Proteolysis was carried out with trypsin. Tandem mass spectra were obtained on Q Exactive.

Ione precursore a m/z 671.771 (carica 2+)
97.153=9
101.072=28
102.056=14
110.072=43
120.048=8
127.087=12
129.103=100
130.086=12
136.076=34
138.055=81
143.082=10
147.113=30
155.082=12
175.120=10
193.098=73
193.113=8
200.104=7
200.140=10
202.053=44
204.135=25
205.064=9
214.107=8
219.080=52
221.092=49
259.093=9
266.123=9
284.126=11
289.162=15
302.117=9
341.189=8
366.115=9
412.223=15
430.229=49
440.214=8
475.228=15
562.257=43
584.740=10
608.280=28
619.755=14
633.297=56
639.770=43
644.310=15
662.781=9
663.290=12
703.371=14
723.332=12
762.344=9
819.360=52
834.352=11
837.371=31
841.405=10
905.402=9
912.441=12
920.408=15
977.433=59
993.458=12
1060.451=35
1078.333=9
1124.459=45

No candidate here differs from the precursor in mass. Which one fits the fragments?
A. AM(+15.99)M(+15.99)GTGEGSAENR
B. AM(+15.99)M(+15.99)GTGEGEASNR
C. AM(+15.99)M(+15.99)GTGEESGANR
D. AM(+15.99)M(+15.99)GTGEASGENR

Selected: D, AM(+15.99)M(+15.99)GTGEASGENR.

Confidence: almost certain, 99%
Matched peaks: {"imm(E)": 102.06, "b2-CH4SO": 155.08, "y1": 175.12, "b2": 219.08, "y2": 289.16, "b3-CH4SO": 302.12, "b3": 366.12, "y4": 475.23, "y5": 562.26, "y6": 633.30, "prec-CH4SO^2": 639.77, "y7": 762.34, "y8": 819.36, "y9": 920.41, "y10": 977.43, "y11": 1124.46}